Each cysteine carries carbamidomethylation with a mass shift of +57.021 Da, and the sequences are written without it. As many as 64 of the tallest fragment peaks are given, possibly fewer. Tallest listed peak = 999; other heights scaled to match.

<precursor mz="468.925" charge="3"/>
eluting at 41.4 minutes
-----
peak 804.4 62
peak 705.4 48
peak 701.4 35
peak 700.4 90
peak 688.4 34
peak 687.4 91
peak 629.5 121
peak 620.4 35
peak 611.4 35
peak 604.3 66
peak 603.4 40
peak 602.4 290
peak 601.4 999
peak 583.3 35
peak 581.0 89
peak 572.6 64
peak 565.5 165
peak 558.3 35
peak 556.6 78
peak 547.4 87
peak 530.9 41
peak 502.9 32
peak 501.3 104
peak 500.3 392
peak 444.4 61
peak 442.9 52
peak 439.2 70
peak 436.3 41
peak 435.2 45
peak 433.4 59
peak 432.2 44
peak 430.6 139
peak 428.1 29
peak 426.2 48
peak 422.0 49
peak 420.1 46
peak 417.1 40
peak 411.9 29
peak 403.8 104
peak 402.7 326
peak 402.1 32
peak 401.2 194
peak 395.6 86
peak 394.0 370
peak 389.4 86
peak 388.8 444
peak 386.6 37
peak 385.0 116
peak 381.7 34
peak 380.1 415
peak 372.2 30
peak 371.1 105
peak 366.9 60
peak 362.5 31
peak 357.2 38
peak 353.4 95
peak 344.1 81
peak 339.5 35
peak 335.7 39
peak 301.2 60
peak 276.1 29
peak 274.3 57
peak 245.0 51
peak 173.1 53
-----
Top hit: FKRDGTVTVRPE [confident]
Share of listed intensity explained: 56%
Bond coverage: 9 of 11
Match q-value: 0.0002
Protein: Threonine synthase (thrc, Q42598)
Organism: Schizosaccharomyces pombe
Observed mass: 1403.753 Da
Peak identities:
mz,ion
601.4,y5
500.3,y4
394.0,b7-H2O²⁺
402.7,b7²⁺
602.4,y5 M+1
401.2,y3
565.5,y10²⁺
629.5,y11²⁺ or b11²⁺
501.3,y4 M+1
353.4,b6²⁺
687.4,b6-H2O
700.4,y6
581.0,b10²⁺
547.4,b4
344.1,b6-H2O²⁺
604.3,b5
804.4,b7
705.4,b6
432.2,b3
701.4,y6 M+1
402.1,y3 M+1
502.9,b9²⁺
276.1,b2

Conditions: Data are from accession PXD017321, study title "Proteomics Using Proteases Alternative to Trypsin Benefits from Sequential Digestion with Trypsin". Biological source: Schizosaccharomyces pombe OY26. The sample: strain: oy26; material: whole cell lysate; extract: in-gel digest with GluC. Protease for the digest: Glu-C. Acquisition: CID on LTQ Orbitrap Elite. Expect fragment mass errors of up to 0.5 m/z.